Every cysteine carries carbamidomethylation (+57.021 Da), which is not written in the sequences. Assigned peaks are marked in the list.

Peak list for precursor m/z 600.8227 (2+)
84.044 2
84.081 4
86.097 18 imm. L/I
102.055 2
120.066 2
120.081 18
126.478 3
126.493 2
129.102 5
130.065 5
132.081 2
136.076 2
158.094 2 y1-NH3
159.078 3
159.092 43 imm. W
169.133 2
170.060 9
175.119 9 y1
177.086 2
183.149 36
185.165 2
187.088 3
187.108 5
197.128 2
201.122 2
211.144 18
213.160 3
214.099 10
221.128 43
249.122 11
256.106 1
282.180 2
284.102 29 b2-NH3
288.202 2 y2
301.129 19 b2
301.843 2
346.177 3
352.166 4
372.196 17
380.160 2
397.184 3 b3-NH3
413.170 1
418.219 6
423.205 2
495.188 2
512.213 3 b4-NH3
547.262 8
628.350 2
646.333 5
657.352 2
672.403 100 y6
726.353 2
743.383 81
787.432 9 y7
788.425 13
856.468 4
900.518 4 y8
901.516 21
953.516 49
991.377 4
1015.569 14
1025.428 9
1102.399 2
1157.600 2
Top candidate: WNLDPSSIIR
Probability correct: 0.99
Mods: none | Molecular formula: C54H85N15O16 | Mass error: +0.8 ppm | Source protein: Grh/CP2 DB domain-containing protein (SMACR_06421, A0A8S8ZEQ4)

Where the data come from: Taxonomy: Sordaria macrospora. Cleaved with trypsin.